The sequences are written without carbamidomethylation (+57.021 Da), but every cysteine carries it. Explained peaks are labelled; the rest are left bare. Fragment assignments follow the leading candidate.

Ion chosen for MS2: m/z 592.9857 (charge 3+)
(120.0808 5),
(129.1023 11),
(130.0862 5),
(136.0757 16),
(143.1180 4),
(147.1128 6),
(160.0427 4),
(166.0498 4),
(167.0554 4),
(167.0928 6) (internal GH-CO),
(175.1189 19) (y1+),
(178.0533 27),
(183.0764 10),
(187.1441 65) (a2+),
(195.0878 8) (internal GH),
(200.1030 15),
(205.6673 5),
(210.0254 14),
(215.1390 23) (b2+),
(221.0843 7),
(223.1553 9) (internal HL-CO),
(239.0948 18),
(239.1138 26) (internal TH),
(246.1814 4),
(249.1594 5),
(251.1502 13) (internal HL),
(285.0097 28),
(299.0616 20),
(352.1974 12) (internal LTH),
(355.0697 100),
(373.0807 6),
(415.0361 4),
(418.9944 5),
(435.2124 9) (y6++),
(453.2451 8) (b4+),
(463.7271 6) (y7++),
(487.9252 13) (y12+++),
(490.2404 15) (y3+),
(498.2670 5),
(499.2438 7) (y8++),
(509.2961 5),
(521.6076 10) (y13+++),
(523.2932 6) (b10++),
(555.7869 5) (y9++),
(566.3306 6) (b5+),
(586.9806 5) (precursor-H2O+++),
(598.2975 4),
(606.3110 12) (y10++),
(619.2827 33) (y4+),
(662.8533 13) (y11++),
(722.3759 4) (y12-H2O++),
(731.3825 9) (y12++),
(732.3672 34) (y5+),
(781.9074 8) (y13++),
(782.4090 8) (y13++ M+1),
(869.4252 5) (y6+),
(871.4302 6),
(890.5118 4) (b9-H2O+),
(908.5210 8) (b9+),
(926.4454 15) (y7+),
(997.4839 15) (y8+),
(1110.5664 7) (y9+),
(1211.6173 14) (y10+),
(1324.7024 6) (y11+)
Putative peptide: TLTHLTLAGHIEWER (prob. 99%)
PTMs: none | Molecular formula: C80H125N23O23 | Intensity explained: 57% | Order not shown by the fragments: T1-L2, W13-E14

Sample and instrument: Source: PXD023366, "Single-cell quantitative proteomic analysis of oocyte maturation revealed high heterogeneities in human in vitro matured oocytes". In terms of species, the sample is from Homo sapiens. The sample: material: oocyte (single cell); time: germinal vesicle stage; treatment: none (immature). Cleaved with trypsin. Acquired on Q Exactive HF with HCD.